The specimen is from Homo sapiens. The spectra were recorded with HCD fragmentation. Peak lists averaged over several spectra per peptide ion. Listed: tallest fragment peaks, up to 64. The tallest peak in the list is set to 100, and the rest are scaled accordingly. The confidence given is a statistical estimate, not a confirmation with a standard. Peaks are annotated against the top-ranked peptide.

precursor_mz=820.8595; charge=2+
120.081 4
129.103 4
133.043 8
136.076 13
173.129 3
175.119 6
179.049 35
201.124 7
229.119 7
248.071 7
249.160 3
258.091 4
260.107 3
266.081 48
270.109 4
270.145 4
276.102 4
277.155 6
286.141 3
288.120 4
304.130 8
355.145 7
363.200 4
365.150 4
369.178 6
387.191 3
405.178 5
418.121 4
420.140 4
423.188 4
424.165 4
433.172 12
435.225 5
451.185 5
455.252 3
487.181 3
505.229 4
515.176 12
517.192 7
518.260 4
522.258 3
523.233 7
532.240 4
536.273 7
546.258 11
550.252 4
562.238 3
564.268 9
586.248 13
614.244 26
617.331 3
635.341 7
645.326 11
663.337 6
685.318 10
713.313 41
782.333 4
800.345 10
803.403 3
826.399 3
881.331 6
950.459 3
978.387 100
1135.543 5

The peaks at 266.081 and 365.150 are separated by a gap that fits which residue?
A residue mass of 99.068, that of valine (V), matches the observed gap of 99.069.

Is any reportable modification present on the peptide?
Yes. To report: carbamidomethylation on C9, carbamidomethylation on C10 and carbamidomethylation on C14.

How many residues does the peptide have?
14 residues long.

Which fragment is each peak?
133.043,imm C(cam)
136.076,imm Y
179.049,y1
201.124,a2
229.119,b2
248.071,y2-H2O
249.160,int YL-CO
258.091,int PC[+57.0215]
260.107,int C[+57.0215]V
266.081,y2
270.109,int EGT-H2O
277.155,int YL
286.141,b3
288.120,int EGT
355.145,int PPC[+57.0215]
365.150,y3
369.178,b4-H2O
387.191,b4
418.121,int PC[+57.0215]C[+57.0215]
420.140,int C[+57.0215]C[+57.0215]V
435.225,int GTYL
451.185,int EGTY
515.176,int PPC[+57.0215]C[+57.0215]
517.192,int PC[+57.0215]C[+57.0215]V
522.258,a5
532.240,b5-H2O
550.252,b5
614.244,int PPC[+57.0215]C[+57.0215]V
635.341,a6
645.326,b6-H2O
663.337,b6
713.313,int PPC[+57.0215]C[+57.0215]VV
881.331,y7
978.387,y8

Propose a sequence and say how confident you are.
VEGTYLPPC[+57.0215]C[+57.0215]VVSC[+57.0215]
Posterior probability: 99%

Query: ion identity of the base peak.
The ion at m/z 978.387 is y8, corresponding to the last 8 residues (PPCCVVSC), charge 1+.

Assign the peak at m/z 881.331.
m/z 881.331, ion y7, the last 7 residues (PCCVVSC), charge 1+.